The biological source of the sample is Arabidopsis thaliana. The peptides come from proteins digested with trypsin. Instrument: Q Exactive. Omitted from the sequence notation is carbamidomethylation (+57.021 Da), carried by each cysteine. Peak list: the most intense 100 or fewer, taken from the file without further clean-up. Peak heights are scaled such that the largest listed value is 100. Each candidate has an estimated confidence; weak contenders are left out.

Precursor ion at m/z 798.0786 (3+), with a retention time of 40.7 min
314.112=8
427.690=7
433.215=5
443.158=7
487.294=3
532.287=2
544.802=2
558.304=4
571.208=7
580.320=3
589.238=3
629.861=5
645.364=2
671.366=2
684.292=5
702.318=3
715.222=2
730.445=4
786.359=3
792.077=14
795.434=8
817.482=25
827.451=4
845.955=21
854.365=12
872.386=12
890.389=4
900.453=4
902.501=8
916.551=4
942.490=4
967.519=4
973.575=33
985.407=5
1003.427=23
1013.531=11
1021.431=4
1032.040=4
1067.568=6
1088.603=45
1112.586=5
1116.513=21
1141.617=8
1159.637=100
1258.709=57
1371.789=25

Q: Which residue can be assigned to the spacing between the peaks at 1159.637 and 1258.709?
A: Observed 99.072, residue mass 99.068, matched to valine (V).

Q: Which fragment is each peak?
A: [(1159.637, "y11"), (1258.709, "y12"), (1088.603, "y10"), (973.575, "y9"), (1371.789, "y13"), (817.482, "y7"), (1003.427, "b9-H2O"), (1116.513, "b10-H2O"), (845.955, "y16 2+"), (792.077, "precursor-H2O 3+"), (872.386, "b8-H2O"), (902.501, "y17 2+"), (314.112, "b3-NH3"), (795.434, "y15 2+"), (1141.617, "y11-H2O"), (443.158, "b4-NH3"), (629.861, "y12 2+"), (433.215, "int. ITSM"), (916.551, "y8"), (890.389, "b8"), (730.445, "y6"), (1021.431, "b9"), (580.320, "y11 2+"), (589.238, "b5"), (487.294, "y9 2+"), (702.318, "b6"), (544.802, "y10 2+")]

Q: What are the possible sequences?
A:
* QMAEEITSMLVADGVSNDKLLK [99%]

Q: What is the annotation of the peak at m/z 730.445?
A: m/z 730.445 represents y6, namely the last 6 residues (NDKLLK), charge 1+.

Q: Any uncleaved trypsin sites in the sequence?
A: 1 missed: after K19.

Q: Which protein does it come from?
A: F9L1.8 protein (FNRL, Q9XI55), residues 272 to 293.

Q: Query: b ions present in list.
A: b5, b6, b8 and b9.